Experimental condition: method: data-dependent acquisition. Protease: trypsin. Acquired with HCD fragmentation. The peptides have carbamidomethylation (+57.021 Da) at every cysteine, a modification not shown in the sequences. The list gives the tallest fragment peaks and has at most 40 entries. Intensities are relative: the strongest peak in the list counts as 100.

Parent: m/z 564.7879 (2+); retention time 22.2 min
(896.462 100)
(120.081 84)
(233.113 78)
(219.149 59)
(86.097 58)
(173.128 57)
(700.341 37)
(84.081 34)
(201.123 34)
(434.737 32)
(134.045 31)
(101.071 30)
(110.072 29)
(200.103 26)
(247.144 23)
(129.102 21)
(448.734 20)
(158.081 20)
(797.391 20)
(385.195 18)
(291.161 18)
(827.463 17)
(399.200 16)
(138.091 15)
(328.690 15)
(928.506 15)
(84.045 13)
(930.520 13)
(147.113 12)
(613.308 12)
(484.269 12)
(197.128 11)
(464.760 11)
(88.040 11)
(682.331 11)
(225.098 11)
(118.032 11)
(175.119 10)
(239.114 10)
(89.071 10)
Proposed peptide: VFQTHSPVVD [confident, 99%]
PTMs: none; Molecular formula: C51H77N13O16; Backbone bonds with an ion: 6 of 9; Termini: one end was not made by the enzyme; Residues the ladder does not order: V1-F2, Q3-H5
Fragment assignments:
- immonium Q-NH3, 84.045
- immonium D, 88.040
- immonium Q, 101.071
- immonium H, 110.072
- immonium F, 120.081
- y_1, 134.045
- int(PV), 197.128
- a_2, 219.149
- int(HS), 225.098
- y_2, 233.113
- int(TH), 239.114
- b_2, 247.144
- b_7++, 399.200
- b_8++, 448.734
- b_5, 613.308
- b_6-H2O, 682.331
- b_6, 700.341
- b_7, 797.391
- b_8, 896.462